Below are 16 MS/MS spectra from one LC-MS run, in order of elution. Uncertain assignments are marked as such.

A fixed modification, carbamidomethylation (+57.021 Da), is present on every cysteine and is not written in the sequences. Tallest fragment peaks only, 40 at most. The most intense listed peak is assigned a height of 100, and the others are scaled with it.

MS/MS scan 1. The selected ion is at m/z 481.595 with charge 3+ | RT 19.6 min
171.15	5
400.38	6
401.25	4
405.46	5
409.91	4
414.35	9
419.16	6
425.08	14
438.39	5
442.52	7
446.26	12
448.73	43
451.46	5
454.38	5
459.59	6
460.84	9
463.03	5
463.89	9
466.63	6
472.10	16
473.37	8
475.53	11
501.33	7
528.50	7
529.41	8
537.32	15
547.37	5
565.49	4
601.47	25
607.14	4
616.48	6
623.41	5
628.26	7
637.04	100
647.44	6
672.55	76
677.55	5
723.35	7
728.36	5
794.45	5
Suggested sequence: no confident match

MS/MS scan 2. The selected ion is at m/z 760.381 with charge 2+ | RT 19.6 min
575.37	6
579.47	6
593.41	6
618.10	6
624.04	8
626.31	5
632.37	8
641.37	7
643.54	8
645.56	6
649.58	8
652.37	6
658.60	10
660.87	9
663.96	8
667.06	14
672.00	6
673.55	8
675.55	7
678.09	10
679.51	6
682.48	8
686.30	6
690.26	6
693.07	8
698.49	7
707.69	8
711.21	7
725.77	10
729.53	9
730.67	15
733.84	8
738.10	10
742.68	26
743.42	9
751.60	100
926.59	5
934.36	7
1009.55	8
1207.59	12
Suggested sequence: no confident match

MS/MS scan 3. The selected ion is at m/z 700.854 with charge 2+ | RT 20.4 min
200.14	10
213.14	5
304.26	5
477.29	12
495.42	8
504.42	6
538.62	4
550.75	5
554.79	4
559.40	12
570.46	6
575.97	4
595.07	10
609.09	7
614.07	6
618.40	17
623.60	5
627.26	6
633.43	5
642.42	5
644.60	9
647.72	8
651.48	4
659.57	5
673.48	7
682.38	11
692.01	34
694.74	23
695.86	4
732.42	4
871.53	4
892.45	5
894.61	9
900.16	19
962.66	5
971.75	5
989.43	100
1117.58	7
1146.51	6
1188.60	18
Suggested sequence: IVAKPSEEDEQR (90%)
Assignments:
200.14	10	?
213.14	5	b2
304.26	5	?
477.29	12	?
495.42	8	y8++
504.42	6	?
538.62	4	?
550.75	5	?
554.79	4	?
559.40	12	y9++
570.46	6	?
575.97	4	?
595.07	10	y10++
609.09	7	?
614.07	6	?
618.40	17	?
623.60	5	?
627.26	6	?
633.43	5	?
642.42	5	?
644.60	9	y11++
647.72	8	?
651.48	4	?
659.57	5	?
673.48	7	?
682.38	11	?
692.01	34	prec-H2O++
694.74	23	?
695.86	4	?
732.42	4	?
871.53	4	?
892.45	5	y7
894.61	9	?
900.16	19	?
962.66	5	?
971.75	5	?
989.43	100	y8
1117.58	7	y9
1146.51	6	?
1188.60	18	y10

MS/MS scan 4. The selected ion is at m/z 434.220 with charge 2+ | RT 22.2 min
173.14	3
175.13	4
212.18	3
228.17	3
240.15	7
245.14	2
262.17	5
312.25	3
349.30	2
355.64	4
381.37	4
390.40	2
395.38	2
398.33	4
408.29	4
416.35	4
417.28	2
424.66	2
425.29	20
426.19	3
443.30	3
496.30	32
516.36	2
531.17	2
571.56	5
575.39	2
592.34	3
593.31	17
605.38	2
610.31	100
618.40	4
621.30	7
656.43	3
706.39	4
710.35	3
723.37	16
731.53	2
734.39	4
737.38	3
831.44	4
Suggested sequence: GLSGGFSSR (75%) / GSLGGFSSR (5%) / something else (20%)
These differ by one swap of neighbours.
Assignments (best match):
173.14	3	?
175.13	4	y1
212.18	3	?
228.17	3	?
240.15	7	b3-H2O
245.14	2	y2-NH3
262.17	5	y2
312.25	3	?
349.30	2	?
355.64	4	?
381.37	4	?
390.40	2	?
395.38	2	?
398.33	4	?
408.29	4	?
416.35	4	?
417.28	2	?
424.66	2	?
425.29	20	prec-H2O++
426.19	3	?
443.30	3	?
496.30	32	y4
516.36	2	?
531.17	2	?
571.56	5	?
575.39	2	?
592.34	3	y6-H2O
593.31	17	y6-NH3
605.38	2	?
610.31	100	y6
618.40	4	?
621.30	7	?
656.43	3	?
706.39	4	?
710.35	3	?
723.37	16	?
731.53	2	?
734.39	4	?
737.38	3	?
831.44	4	?

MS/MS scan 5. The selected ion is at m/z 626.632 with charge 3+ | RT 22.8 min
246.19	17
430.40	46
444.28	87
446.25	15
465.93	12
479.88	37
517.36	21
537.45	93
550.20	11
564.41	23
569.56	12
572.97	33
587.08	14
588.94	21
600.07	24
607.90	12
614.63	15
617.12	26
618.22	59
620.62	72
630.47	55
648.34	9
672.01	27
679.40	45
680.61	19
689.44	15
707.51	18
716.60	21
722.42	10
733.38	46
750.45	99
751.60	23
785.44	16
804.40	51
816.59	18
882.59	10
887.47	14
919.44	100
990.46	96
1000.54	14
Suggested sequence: no peptide assigned

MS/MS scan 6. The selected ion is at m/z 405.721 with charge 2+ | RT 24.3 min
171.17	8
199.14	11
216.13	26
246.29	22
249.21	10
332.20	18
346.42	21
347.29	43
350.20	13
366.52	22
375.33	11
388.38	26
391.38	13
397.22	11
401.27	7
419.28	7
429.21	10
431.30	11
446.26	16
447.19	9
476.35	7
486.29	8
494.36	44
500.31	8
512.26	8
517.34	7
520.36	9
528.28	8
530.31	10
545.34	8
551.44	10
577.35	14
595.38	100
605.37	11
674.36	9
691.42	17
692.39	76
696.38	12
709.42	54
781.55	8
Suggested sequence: TNTFTVK (95%)
Assignments:
171.17	8	?
199.14	11	b2-NH3
216.13	26	b2
246.29	22	y2
249.21	10	?
332.20	18	?
346.42	21	?
347.29	43	y3
350.20	13	?
366.52	22	?
375.33	11	?
388.38	26	?
391.38	13	?
397.22	11	?
401.27	7	?
419.28	7	?
429.21	10	?
431.30	11	?
446.26	16	b4-H2O
447.19	9	?
476.35	7	y4-H2O
486.29	8	?
494.36	44	y4
500.31	8	?
512.26	8	?
517.34	7	?
520.36	9	?
528.28	8	?
530.31	10	?
545.34	8	?
551.44	10	?
577.35	14	y5-H2O
595.38	100	y5
605.37	11	?
674.36	9	?
691.42	17	y6-H2O
692.39	76	y6-NH3
696.38	12	?
709.42	54	y6
781.55	8	?

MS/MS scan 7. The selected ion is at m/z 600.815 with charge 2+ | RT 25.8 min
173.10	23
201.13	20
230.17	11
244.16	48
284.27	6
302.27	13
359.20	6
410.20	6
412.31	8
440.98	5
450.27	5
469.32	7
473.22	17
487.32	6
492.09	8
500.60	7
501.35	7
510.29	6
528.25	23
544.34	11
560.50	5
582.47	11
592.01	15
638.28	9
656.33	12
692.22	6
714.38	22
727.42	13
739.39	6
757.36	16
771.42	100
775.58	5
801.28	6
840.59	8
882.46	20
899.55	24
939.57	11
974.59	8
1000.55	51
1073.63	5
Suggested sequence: SLTQGLGAGGDPK (99%)
Assignments:
173.10	23	a2
201.13	20	b2
230.17	11	?
244.16	48	y2
284.27	6	b3-H2O
302.27	13	b3
359.20	6	y3
410.20	6	?
412.31	8	b4-H2O
440.98	5	?
450.27	5	y10++
469.32	7	b5-H2O
473.22	17	y5
487.32	6	b5
492.09	8	?
500.60	7	?
501.35	7	?
510.29	6	?
528.25	23	?
544.34	11	y6
560.50	5	?
582.47	11	b6-H2O
592.01	15	prec-H2O++
638.28	9	?
656.33	12	?
692.22	6	?
714.38	22	y8
727.42	13	?
739.39	6	?
757.36	16	?
771.42	100	y9
775.58	5	?
801.28	6	?
840.59	8	?
882.46	20	y10-NH3
899.55	24	y10
939.57	11	b11-H2O
974.59	8	?
1000.55	51	y11
1073.63	5	?

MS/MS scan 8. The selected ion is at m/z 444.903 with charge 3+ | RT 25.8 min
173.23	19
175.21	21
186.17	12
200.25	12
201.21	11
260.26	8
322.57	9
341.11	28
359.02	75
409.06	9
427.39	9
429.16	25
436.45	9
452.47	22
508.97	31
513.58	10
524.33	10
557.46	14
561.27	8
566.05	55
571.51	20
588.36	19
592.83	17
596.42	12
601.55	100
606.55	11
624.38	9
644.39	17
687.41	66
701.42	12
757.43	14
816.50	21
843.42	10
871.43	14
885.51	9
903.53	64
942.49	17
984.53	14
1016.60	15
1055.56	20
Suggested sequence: no confident match

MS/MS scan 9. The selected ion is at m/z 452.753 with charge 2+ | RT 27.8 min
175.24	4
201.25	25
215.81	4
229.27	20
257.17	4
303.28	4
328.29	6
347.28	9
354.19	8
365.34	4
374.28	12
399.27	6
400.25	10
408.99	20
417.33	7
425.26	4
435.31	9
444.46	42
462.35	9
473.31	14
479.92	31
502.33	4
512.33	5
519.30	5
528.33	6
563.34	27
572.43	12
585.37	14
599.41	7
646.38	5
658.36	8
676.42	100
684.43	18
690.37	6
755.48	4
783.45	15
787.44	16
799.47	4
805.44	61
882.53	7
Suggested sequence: VELTDSLK (90%)
Assignments:
175.24	4	?
201.25	25	a2
215.81	4	?
229.27	20	b2
257.17	4	?
303.28	4	?
328.29	6	?
347.28	9	y3
354.19	8	?
365.34	4	?
374.28	12	?
399.27	6	?
400.25	10	?
408.99	20	?
417.33	7	?
425.26	4	b4-H2O
435.31	9	?
444.46	42	?
462.35	9	y4
473.31	14	?
479.92	31	?
502.33	4	?
512.33	5	?
519.30	5	?
528.33	6	?
563.34	27	y5
572.43	12	?
585.37	14	?
599.41	7	?
646.38	5	?
658.36	8	y6-H2O
676.42	100	y6
684.43	18	?
690.37	6	?
755.48	4	?
783.45	15	?
787.44	16	y7-H2O
799.47	4	?
805.44	61	y7
882.53	7	?

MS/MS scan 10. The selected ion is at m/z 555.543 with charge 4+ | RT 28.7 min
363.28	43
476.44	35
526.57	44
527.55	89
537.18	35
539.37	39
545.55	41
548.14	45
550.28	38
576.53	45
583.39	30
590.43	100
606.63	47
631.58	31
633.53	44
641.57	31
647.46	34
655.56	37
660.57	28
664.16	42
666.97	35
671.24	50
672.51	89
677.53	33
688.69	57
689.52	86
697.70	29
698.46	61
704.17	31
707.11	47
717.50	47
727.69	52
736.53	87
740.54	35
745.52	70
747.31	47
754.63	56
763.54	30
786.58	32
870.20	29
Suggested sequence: unassigned

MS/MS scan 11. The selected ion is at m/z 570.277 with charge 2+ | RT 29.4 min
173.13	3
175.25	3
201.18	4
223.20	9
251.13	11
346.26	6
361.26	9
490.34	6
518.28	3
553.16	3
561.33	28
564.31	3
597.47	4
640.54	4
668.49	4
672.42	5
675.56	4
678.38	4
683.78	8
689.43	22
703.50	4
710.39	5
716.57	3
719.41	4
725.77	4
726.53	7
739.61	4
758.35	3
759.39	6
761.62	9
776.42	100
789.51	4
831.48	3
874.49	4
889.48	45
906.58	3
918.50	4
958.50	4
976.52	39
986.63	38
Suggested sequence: YSISQAEWR (99%)
Assignments:
173.13	3	?
175.25	3	y1
201.18	4	?
223.20	9	a2
251.13	11	b2
346.26	6	b3-H2O
361.26	9	y2
490.34	6	y3
518.28	3	?
553.16	3	?
561.33	28	?
564.31	3	?
597.47	4	?
640.54	4	?
668.49	4	?
672.42	5	y5-NH3
675.56	4	?
678.38	4	?
683.78	8	?
689.43	22	y5
703.50	4	?
710.39	5	?
716.57	3	?
719.41	4	?
725.77	4	?
726.53	7	?
739.61	4	?
758.35	3	y6-H2O
759.39	6	y6-NH3
761.62	9	?
776.42	100	y6
789.51	4	?
831.48	3	?
874.49	4	?
889.48	45	y7
906.58	3	?
918.50	4	?
958.50	4	y8-H2O
976.52	39	y8
986.63	38	?

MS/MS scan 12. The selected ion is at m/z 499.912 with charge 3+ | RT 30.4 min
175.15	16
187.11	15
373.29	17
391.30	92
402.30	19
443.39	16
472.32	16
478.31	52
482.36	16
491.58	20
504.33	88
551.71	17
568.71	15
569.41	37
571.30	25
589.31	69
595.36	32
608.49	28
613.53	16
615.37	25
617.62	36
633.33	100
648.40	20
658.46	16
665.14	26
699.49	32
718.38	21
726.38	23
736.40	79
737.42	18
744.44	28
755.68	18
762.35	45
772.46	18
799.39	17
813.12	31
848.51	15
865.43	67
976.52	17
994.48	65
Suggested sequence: KPFESFEELSER (99%)
Assignments:
175.15	16	y1
187.11	15	b3++
373.29	17	b3
391.30	92	y3
402.30	19	?
443.39	16	?
472.32	16	?
478.31	52	?
482.36	16	?
491.58	20	?
504.33	88	y4
551.71	17	?
568.71	15	?
569.41	37	?
571.30	25	b5-H2O
589.31	69	b5
595.36	32	?
608.49	28	?
613.53	16	?
615.37	25	y5-H2O
617.62	36	?
633.33	100	y5
648.40	20	?
658.46	16	?
665.14	26	?
699.49	32	?
718.38	21	b6-H2O
726.38	23	?
736.40	79	b6
737.42	18	b6 13C
744.44	28	?
755.68	18	?
762.35	45	y6
772.46	18	?
799.39	17	?
813.12	31	?
848.51	15	?
865.43	67	b7
976.52	17	?
994.48	65	b8

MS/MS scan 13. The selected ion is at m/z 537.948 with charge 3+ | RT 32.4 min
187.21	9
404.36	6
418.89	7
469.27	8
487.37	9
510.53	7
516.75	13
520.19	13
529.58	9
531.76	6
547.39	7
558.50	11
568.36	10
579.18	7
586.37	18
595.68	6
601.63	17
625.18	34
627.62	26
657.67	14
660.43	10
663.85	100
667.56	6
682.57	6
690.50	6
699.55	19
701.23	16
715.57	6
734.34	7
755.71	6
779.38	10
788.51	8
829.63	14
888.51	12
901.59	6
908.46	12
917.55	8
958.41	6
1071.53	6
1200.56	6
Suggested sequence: TLKDVM(ox)EDFLVASK (70%) / something else (30%)
Assignments:
187.21	9	a2
404.36	6	y4
418.89	7	?
469.27	8	?
487.37	9	?
510.53	7	?
516.75	13	?
520.19	13	?
529.58	9	?
531.76	6	?
547.39	7	?
558.50	11	?
568.36	10	?
579.18	7	?
586.37	18	?
595.68	6	?
601.63	17	?
625.18	34	?
627.62	26	?
657.67	14	?
660.43	10	?
663.85	100	?
667.56	6	?
682.57	6	?
690.50	6	?
699.55	19	y12++
701.23	16	?
715.57	6	?
734.34	7	?
755.71	6	y13++
779.38	10	y7
788.51	8	?
829.63	14	?
888.51	12	?
901.59	6	?
908.46	12	y8
917.55	8	?
958.41	6	?
1071.53	6	?
1200.56	6	?

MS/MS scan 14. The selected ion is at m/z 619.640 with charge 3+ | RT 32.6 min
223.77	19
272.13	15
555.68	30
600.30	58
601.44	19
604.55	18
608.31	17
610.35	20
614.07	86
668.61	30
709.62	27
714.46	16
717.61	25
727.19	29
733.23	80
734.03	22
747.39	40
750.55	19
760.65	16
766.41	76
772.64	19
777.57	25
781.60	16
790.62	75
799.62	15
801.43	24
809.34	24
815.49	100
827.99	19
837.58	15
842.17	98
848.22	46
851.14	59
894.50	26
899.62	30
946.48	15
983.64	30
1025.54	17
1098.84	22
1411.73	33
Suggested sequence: RFSGVAEFMTIGDRDR (98%)
Assignments:
223.77	19	y3++
272.13	15	y2-H2O
555.68	30	?
600.30	58	b6-H2O or y5-H2O
601.44	19	?
604.55	18	?
608.31	17	?
610.35	20	?
614.07	86	prec-H2O+++
668.61	30	?
709.62	27	?
714.46	16	y6-NH3
717.61	25	?
727.19	29	?
733.23	80	?
734.03	22	?
747.39	40	b7
750.55	19	?
760.65	16	?
766.41	76	?
772.64	19	?
777.57	25	y14++
781.60	16	?
790.62	75	?
799.62	15	?
801.43	24	?
809.34	24	?
815.49	100	y7-NH3
827.99	19	?
837.58	15	?
842.17	98	b15++
848.22	46	?
851.14	59	y15++
894.50	26	b8
899.62	30	?
946.48	15	y8-NH3
983.64	30	?
1025.54	17	b9
1098.84	22	?
1411.73	33	b13

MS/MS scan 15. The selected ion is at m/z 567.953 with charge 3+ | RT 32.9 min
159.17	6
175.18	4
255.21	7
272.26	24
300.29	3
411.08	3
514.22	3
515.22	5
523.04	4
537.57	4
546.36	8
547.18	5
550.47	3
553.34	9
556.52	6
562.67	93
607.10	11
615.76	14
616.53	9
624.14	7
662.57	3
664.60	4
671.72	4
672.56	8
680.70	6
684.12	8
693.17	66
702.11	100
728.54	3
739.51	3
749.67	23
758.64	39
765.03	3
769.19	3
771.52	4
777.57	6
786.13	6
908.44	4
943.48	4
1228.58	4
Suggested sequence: WIGDWLAERDRER (80%) / something else (20%)
Assignments:
159.17	6	?
175.18	4	y1
255.21	7	?
272.26	24	a2
300.29	3	b2
411.08	3	y9+++
514.22	3	?
515.22	5	?
523.04	4	y8++
537.57	4	?
546.36	8	?
547.18	5	?
550.47	3	?
553.34	9	?
556.52	6	?
562.67	93	?
607.10	11	y9-H2O++
615.76	14	y9++
616.53	9	?
624.14	7	?
662.57	3	?
664.60	4	?
671.72	4	?
672.56	8	?
680.70	6	?
684.12	8	?
693.17	66	?
702.11	100	y11++
728.54	3	?
739.51	3	?
749.67	23	y12-H2O++
758.64	39	y12++
765.03	3	?
769.19	3	?
771.52	4	b6
777.57	6	?
786.13	6	?
908.44	4	?
943.48	4	?
1228.58	4	?

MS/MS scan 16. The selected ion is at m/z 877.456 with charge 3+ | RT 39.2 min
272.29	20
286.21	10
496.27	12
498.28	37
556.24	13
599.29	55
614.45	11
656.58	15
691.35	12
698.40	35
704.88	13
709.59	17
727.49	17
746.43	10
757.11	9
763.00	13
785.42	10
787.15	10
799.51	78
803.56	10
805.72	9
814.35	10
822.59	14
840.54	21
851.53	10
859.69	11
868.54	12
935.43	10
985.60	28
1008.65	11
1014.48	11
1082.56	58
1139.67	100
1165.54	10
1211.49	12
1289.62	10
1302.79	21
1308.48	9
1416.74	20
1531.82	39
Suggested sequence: TTTQVTLIQIDNYGPWTVTPEPR (99%)
Assignments:
272.29	20	y2
286.21	10	b3-H2O
496.27	12	?
498.28	37	y4
556.24	13	?
599.29	55	y5
614.45	11	b6-H2O
656.58	15	?
691.35	12	?
698.40	35	y6
704.88	13	?
709.59	17	?
727.49	17	b7-H2O
746.43	10	b13++
757.11	9	?
763.00	13	?
785.42	10	?
787.15	10	?
799.51	78	y7
803.56	10	?
805.72	9	?
814.35	10	?
822.59	14	?
840.54	21	b8-H2O
851.53	10	?
859.69	11	?
868.54	12	?
935.43	10	?
985.60	28	y8
1008.65	11	?
1014.48	11	?
1082.56	58	y9
1139.67	100	y10
1165.54	10	?
1211.49	12	?
1289.62	10	?
1302.79	21	y11
1308.48	9	?
1416.74	20	y12
1531.82	39	y13

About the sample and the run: Sample conditions: run type: fraction series; organism: Candidatus Nanohaloarchaeum antarcticus with Halorubrum lacusprofundi (enrichment co-culture); material: cells (whole cell protein extract); extract: SDS-PAGE gel slice, in-gel trypsin digest; fraction: gel slice below 52 kDa. Proteins were subjected to digestion with trypsin. Spectra were acquired on Orbitrap Fusion Lumos. Expect fragment mass errors of up to 0.5 m/z.